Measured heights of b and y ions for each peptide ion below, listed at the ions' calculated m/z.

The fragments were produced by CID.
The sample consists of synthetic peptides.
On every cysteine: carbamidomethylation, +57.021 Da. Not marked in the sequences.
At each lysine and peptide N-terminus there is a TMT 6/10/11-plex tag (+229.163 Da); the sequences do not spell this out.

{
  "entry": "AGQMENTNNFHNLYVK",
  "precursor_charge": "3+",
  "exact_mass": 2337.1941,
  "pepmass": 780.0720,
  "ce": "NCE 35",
  "data": [[301.207, 3, "b1"], [358.229, 2, "b2"], [376.276, 40, "y1"], [433.271, 1, "y5²⁺"], [475.344, 48, "y2"], [486.287, 8, "b3"], [501.800, 21, "y6²⁺"], [575.335, 7, "y7²⁺"], [617.328, 11, "b4"], [632.356, 9, "y8²⁺"], [638.407, 100, "y3"], [689.377, 6, "y9²⁺"], [737.341, 73, "b11²⁺"], [739.901, 4, "y10²⁺"], [746.370, 32, "b5"], [751.492, 59, "y4"], [794.362, 48, "b12²⁺"], [796.923, 5, "y11²⁺"], [850.904, 48, "b13²⁺"], [860.413, 16, "b6"], [861.444, 5, "y12²⁺"], [865.534, 77, "y5"], [926.964, 2, "y13²⁺"], [932.436, 46, "b14²⁺"], [961.461, 9, "b7"], [981.970, 30, "b15²⁺"], [990.994, 1, "y14²⁺"], [1002.593, 29, "y6"], [1019.504, 4, "y15²⁺"], [1075.504, 14, "b8"], [1149.662, 4, "y7"], [1189.547, 18, "b9"], [1263.705, 2, "y8"], [1336.615, 35, "b10"], [1473.674, 1, "b11"]]
}

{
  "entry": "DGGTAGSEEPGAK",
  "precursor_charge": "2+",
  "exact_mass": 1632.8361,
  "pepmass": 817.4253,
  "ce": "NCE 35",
  "data": [[345.197, 15, "b1"], [376.276, 14, "y1"], [402.219, 3, "b2"], [447.313, 6, "y2"], [459.240, 9, "b3"], [504.334, 5, "y3"], [560.288, 11, "b4"], [588.309, 11, "y10²⁺"], [601.387, 100, "y4"], [631.325, 19, "b5"], [645.330, 2, "y12²⁺"], [688.346, 13, "b6"], [730.430, 15, "y5"], [775.378, 17, "b7"], [859.472, 5, "y6"], [904.421, 28, "b8"], [946.504, 10, "y7"], [1003.526, 19, "y8"], [1033.464, 67, "b9"], [1074.563, 11, "y9"], [1130.516, 2, "b10"], [1175.611, 3, "y10"], [1187.538, 4, "b11"], [1232.632, 2, "y11"], [1258.575, 9, "b12"], [1289.653, 15, "y12"]]
}

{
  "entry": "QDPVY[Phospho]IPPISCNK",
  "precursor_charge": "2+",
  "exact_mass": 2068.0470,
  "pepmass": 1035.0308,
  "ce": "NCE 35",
  "data": [[358.229, 13, "b1"], [376.276, 17, "y1"], [473.256, 100, "b2"], [474.263, 16, "y6²⁺"], [490.319, 6, "y2"], [522.789, 1, "y7²⁺"], [570.308, 3, "b3"], [650.349, 7, "y3"], [669.377, 14, "b4"], [700.846, 4, "y9²⁺"], [737.381, 21, "y4"], [750.380, 3, "y10²⁺"], [798.907, 7, "y11²⁺"], [850.465, 8, "y5"], [856.420, 4, "y12²⁺"], [912.407, 36, "b5"], [947.518, 19, "y6"], [1025.491, 62, "b6"], [1044.571, 98, "y7"], [1122.543, 5, "b7"], [1157.655, 14, "y8"], [1219.596, 2, "b8"], [1332.680, 9, "b9"], [1400.685, 7, "y9"], [1419.712, 2, "b10"], [1499.753, 9, "y10"], [1579.743, 9, "b11"], [1596.806, 69, "y11"], [1693.786, 8, "b12"], [1711.833, 6, "y12"]]
}

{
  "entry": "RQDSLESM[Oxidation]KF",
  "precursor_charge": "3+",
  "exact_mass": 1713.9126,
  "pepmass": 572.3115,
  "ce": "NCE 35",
  "data": [[315.182, 100, "b3²⁺"], [479.761, 50, "b6²⁺"], [523.344, 50, "y2"], [757.412, 12, "y4"], [1086.570, 12, "y7"]]
}

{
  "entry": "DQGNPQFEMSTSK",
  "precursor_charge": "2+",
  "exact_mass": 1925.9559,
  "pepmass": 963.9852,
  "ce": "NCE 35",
  "data": [[345.197, 18, "b1"], [376.276, 10, "y1"], [463.308, 12, "y2"], [473.256, 10, "b2"], [530.277, 11, "b3"], [564.355, 11, "y3"], [642.329, 1, "y9²⁺"], [644.320, 76, "b4"], [651.387, 24, "y4"], [741.373, 5, "b5"], [782.428, 33, "y5"], [869.431, 24, "b6"], [911.471, 25, "y6"], [1016.500, 12, "b7"], [1058.539, 26, "y7"], [1145.542, 26, "b8"], [1186.598, 5, "y8"], [1276.583, 12, "b9"], [1283.650, 100, "y9"], [1363.615, 8, "b10"], [1397.693, 5, "y10"], [1454.715, 14, "y11"], [1464.663, 6, "b11"], [1551.695, 5, "b12"], [1582.773, 12, "y12"]]
}

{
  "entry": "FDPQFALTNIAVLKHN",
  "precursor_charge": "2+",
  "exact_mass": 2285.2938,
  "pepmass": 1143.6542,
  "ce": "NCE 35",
  "data": [[377.239, 4, "b1"], [492.266, 100, "b2"], [569.351, 1, "y8²⁺"], [589.318, 5, "b3"], [627.378, 11, "y3"], [676.417, 2, "y10²⁺"], [717.377, 10, "b4"], [740.462, 10, "y4"], [785.469, 4, "y12²⁺"], [839.530, 10, "y5"], [849.499, 6, "y13²⁺"], [864.445, 14, "b5"], [898.025, 17, "y14²⁺"], [910.567, 18, "y6"], [935.482, 19, "b6"], [955.539, 8, "y15²⁺"], [1009.098, 64, "b14²⁺"], [1023.651, 17, "y7"], [1048.567, 21, "b7"], [1077.627, 95, "b15²⁺"], [1149.614, 2, "b8"], [1238.742, 19, "y9"], [1263.657, 15, "b9"], [1351.826, 11, "y10"], [1376.741, 8, "b10"], [1422.863, 7, "y11"], [1447.778, 15, "b11"], [1546.847, 10, "b12"], [1569.931, 5, "y12"], [1659.931, 11, "b13"], [1697.990, 1, "y13"], [1795.043, 45, "y14"], [1910.070, 4, "y15"]]
}

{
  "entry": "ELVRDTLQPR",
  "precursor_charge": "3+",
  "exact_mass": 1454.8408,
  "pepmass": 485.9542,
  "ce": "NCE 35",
  "data": [[175.119, 9, "y1"], [257.161, 1, "y4²⁺"], [272.172, 16, "y2"], [359.213, 12, "b1"], [364.237, 21, "b4²⁺"], [365.198, 11, "y6²⁺"], [400.230, 17, "y3"], [421.750, 68, "b5²⁺"], [443.249, 5, "y7²⁺"], [472.297, 42, "b2"], [492.783, 5, "y8²⁺"], [513.314, 19, "y4"], [528.816, 20, "b7²⁺"], [549.325, 30, "y9²⁺"], [571.365, 27, "b3"], [592.845, 100, "b8²⁺"], [614.362, 47, "y5"], [641.372, 21, "b9²⁺"], [729.389, 19, "y6"]]
}

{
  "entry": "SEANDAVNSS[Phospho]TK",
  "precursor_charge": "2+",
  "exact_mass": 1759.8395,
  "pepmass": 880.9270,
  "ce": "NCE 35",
  "data": [[317.202, 3, "b1"], [376.276, 34, "y1"], [446.245, 13, "b2"], [472.736, 3, "y6²⁺"], [477.323, 27, "y2"], [508.255, 2, "y7²⁺"], [517.282, 4, "b3"], [565.768, 2, "y8²⁺"], [631.325, 7, "b4"], [644.322, 7, "y3"], [658.308, 4, "y10²⁺"], [731.354, 5, "y4"], [746.352, 91, "b5"], [817.389, 100, "b6"], [845.397, 24, "y5"], [916.457, 23, "b7"], [944.465, 3, "y6"], [1015.502, 33, "y7"], [1030.500, 15, "b8"], [1117.532, 9, "b9"], [1130.529, 3, "y8"], [1244.572, 3, "y9"], [1315.609, 6, "y10"], [1385.578, 1, "b11"], [1444.652, 2, "y11"]]
}

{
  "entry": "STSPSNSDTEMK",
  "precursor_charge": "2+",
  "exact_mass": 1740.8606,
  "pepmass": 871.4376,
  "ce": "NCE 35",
  "data": [[317.202, 9, "b1"], [376.276, 21, "y1"], [418.250, 17, "b2"], [505.282, 35, "b3"], [507.316, 39, "y2"], [602.335, 3, "b4"], [619.300, 6, "y9²⁺"], [636.359, 14, "y3"], [662.816, 3, "y10²⁺"], [689.367, 8, "b5"], [713.340, 2, "y11²⁺"], [737.406, 100, "y4"], [803.410, 14, "b6"], [852.433, 12, "y5"], [890.442, 6, "b7"], [939.465, 12, "y6"], [1005.469, 94, "b8"], [1053.508, 8, "y7"], [1106.516, 5, "b9"], [1140.540, 6, "y8"], [1235.559, 26, "b10"], [1237.593, 70, "y9"], [1324.625, 17, "y10"], [1366.599, 14, "b11"], [1425.673, 12, "y11"]]
}

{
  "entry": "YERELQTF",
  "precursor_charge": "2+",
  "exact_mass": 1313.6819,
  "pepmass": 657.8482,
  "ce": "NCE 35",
  "data": [[267.134, 13, "y2"], [393.234, 9, "b1"], [395.193, 8, "y3"], [404.214, 24, "b4²⁺"], [460.756, 14, "b5²⁺"], [461.735, 6, "y7²⁺"], [508.277, 2, "y4"], [522.276, 28, "b2"], [524.785, 51, "b6²⁺"], [575.309, 100, "b7²⁺"], [637.319, 19, "y5"], [678.377, 6, "b3"], [793.420, 21, "y6"], [807.420, 7, "b4"], [920.504, 9, "b5"], [922.463, 14, "y7"], [1048.562, 15, "b6"], [1149.610, 1, "b7"]]
}

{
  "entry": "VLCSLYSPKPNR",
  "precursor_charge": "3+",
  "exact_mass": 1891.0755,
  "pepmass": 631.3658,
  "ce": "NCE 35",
  "data": [[329.239, 29, "b1"], [386.215, 29, "y3"], [420.766, 35, "y5²⁺"], [442.323, 23, "b2"], [464.282, 29, "y6²⁺"], [545.814, 32, "y7²⁺"], [602.353, 42, "b3"], [645.872, 10, "y9²⁺"], [689.385, 35, "b4"], [725.887, 45, "y10²⁺"], [743.473, 6, "y4"], [753.941, 77, "b9²⁺"], [782.429, 100, "y11²⁺"], [802.469, 55, "b5"], [840.525, 35, "y5"], [859.489, 61, "b11²⁺"], [927.557, 23, "y6"], [965.533, 23, "b6"], [1052.565, 10, "b7"], [1090.621, 10, "y7"], [1290.737, 3, "y9"]]
}

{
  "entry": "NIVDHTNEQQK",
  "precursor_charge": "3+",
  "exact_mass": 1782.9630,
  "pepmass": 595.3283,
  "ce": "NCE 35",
  "data": [[252.671, 1, "y2²⁺"], [316.700, 1, "y3²⁺"], [344.213, 3, "b1"], [376.276, 40, "y1"], [381.221, 2, "y4²⁺"], [404.729, 27, "b5²⁺"], [438.243, 3, "y5²⁺"], [455.253, 38, "b6²⁺"], [457.297, 4, "b2"], [488.767, 9, "y6²⁺"], [504.334, 46, "y2"], [512.275, 17, "b7²⁺"], [556.366, 10, "b3"], [557.296, 23, "y7²⁺"], [576.796, 100, "b8²⁺"], [614.810, 3, "y8²⁺"], [632.393, 47, "y3"], [640.825, 31, "b9²⁺"], [664.344, 1, "y9²⁺"], [671.393, 43, "b4"], [704.855, 38, "b10²⁺"], [720.886, 3, "y10²⁺"], [761.435, 26, "y4"], [808.451, 23, "b5"], [875.478, 29, "y5"], [909.499, 3, "b6"], [976.526, 9, "y6"], [1152.585, 2, "b8"]]
}

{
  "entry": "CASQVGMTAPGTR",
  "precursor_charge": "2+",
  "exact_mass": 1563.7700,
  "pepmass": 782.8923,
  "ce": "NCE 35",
  "data": [[276.167, 3, "y2"], [301.666, 3, "y6²⁺"], [333.188, 4, "y3"], [367.187, 3, "y7²⁺"], [390.201, 54, "b1"], [395.697, 7, "y8²⁺"], [430.241, 79, "y4"], [445.232, 1, "y9²⁺"], [461.238, 30, "b2"], [501.278, 30, "y5"], [509.261, 3, "y10²⁺"], [548.270, 26, "b3"], [552.777, 1, "y11²⁺"], [588.296, 3, "y12²⁺"], [602.326, 27, "y6"], [676.329, 100, "b4"], [733.366, 30, "y7"], [775.397, 47, "b5"], [790.388, 61, "y8"], [832.418, 29, "b6"], [889.456, 49, "y9"], [963.459, 36, "b7"], [1017.515, 26, "y10"], [1064.507, 51, "b8"], [1104.547, 56, "y11"], [1135.544, 91, "b9"], [1175.584, 64, "y12"], [1289.618, 6, "b11"], [1390.666, 24, "b12"]]
}